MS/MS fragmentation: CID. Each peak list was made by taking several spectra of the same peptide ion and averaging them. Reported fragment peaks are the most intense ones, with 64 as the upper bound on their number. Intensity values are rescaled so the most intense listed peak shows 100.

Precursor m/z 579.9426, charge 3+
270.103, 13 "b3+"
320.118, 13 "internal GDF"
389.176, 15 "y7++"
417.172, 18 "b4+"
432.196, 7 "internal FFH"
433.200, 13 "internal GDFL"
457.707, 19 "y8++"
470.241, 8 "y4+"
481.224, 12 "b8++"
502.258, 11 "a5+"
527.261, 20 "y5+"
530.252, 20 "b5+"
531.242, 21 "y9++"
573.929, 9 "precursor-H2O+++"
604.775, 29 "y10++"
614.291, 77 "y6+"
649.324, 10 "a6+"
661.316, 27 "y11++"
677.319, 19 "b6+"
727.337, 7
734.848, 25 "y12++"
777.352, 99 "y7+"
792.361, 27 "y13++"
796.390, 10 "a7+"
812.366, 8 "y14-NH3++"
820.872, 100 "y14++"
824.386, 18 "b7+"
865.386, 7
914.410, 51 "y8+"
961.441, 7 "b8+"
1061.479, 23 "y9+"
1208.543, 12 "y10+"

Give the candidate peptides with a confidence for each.
1. PGDFLFFHYSGHGTR (confident)

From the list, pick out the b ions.
b3, b4, b5, b6, b7 and b8.

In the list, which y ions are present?
y4, y5, y6, y7, y8, y9, y10, y11, y12, y13 and y14.

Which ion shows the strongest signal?
That's y14++ at m/z 820.872, in other words the last 14 residues (GDFLFFHYSGHGTR), charge 2+.

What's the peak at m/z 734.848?
The peak at m/z 734.848 belongs to y12++, i.e. the last 12 residues (FLFFHYSGHGTR), charge 2+.